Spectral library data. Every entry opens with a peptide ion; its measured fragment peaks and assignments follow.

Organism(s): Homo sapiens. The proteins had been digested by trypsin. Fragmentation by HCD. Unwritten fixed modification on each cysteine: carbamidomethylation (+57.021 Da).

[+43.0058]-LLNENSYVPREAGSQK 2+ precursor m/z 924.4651
147.112[7] (y1)
157.097[21] (b1)
169.097[4]
228.134[4] (int. LN)
244.092[12] (int. NE)
258.143[5] (y2-NH3)
268.446[5]
270.180[12] (b2)
357.175[11] (int. LNE)
366.175[4]
419.224[12] (y4)
487.250[34]
490.258[5] (y5)
513.268[5] (b4)
562.419[16]
562.512[9]
585.302[4]
627.309[5] (b5)
668.333[15] (y12 2+)
696.326[12] (b6-H2O)
714.336[11] (b6)
715.354[12] (b12 2+)
732.857[13] (y13 2+)
744.359[6]
781.364[11] (y14-NH3 2+)
789.878[33] (y14 2+)
790.891[10]
795.357[4]
830.414[5]
832.395[5]
838.414[6]
842.349[5]
846.423[33] (y15 2+)
847.412[21]
852.448[5]
855.433[19] (y8-NH3)
859.399[6] (b7-H2O)
864.408[5]
869.983[16]
870.468[12]
871.445[4]
872.457[100] (y8)
885.934[4]
894.453[15]
902.960[57]
906.963[5]
907.450[13]
915.454[6] (prec-H2O 2+)
915.953[70] (prec-NH3 2+)
946.501[4]
954.503[4] (y9-NH3)
971.536[30] (y9)
972.527[16]
1134.592[27] (y10)
1169.564[20]
1210.673[4]
1211.672[14]
1212.670[16]
1221.627[25] (y11)
1335.671[35] (y12)
1464.713[16] (y13)
1561.718[5] (y14-NH3)
1578.763[18] (y14)
1719.788[5]
Probability correct: 99%

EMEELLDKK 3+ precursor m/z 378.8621
110.071[3]
120.081[3]
122.060[2]
129.052[9]
129.102[26] (y1-H2O)
129.594[6] (y2-NH3 2+)
130.086[9] (y1-NH3)
147.113[13] (y1)
167.082[100]
175.119[7]
185.092[2]
195.077[12]
197.128[6]
199.180[6]
213.087[3]
215.085[17]
215.139[6]
226.119[11]
227.176[2]
229.118[2]
231.098[3]
233.095[3] (a2)
241.082[14]
243.080[11] (b2-H2O)
244.130[10]
251.150[2]
252.162[6] (y4 2+)
257.197[3] (y2-H2O)
258.180[2] (y2-NH3)
259.093[11]
275.208[39] (y2)
288.203[7]
308.705[7] (y5 2+)
316.913[2]
326.172[2]
342.202[6] (int. LLD)
354.166[11]
364.221[20] (y6-H2O 2+)
372.121[3] (b3-H2O)
372.225[3] (y3-H2O)
373.217[2]
385.219[8]
386.217[2]
390.131[2] (b3)
390.235[28] (y3)
403.727[7]
415.224[2]
417.245[8]
419.737[9]
428.743[31] (y7-H2O 2+)
437.747[2] (y7 2+)
443.222[2]
498.302[2]
503.320[24] (y4)
531.333[2]
556.299[6]
616.404[12] (y5)
617.421[2]
669.388[6]
686.494[2]
728.382[3]
745.444[3] (y6)
874.501[5]
1105.924[2]
Probability correct: 99%

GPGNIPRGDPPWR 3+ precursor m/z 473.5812
127.051[1]
127.087[17] (a2)
155.082[8] (b2)
158.092[1] (y1-NH3)
172.072[1] (int. GN)
175.119[6] (y1)
212.103[2] (b3)
254.161[2] (int. PR)
269.125[2] (int. PGN)
281.124[5]
284.139[2] (int. PW)
302.150[1]
309.119[3] (b4-NH3)
326.146[1] (b4)
354.218[2]
361.197[1] (y2)
381.192[1] (int. PPW)
394.209[2]
398.219[2]
399.202[4]
404.209[3]
409.184[4]
411.235[1]
415.202[2]
419.936[1]
422.203[2] (b5-NH3)
426.210[22] (int. PRGD)
441.225[2] (y3-NH3)
454.574[1] (y12 3+)
458.251[3] (y3)
464.957[11]
465.953[2]
475.951[1]
490.759[3] (y8 2+)
495.272[4]
537.294[5] (y4-H2O)
538.282[5] (y4-NH3)
539.293[9]
555.304[100] (y4)
632.832[4] (y11 2+)
638.377[4]
653.337[8]
679.453[2]
693.331[3]
710.358[53]
750.351[1]
807.409[1]
Probability correct: 99%